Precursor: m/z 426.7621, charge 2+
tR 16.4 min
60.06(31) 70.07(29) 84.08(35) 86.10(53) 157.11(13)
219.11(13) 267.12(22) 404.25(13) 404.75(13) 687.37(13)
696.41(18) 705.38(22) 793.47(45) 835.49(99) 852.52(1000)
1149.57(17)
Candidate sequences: {"RPRPGTGL-[Amidated]": "60%"}
Explained peaks: y7 696.41, b7-NH3 705.38, parent 852.52, P immonium 70.07, L/I immonium 86.10

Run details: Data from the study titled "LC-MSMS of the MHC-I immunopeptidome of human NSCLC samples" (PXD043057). Organism(s): Homo sapiens. No digest: the peptides were measured without adding a protease. The data come from orbitrap.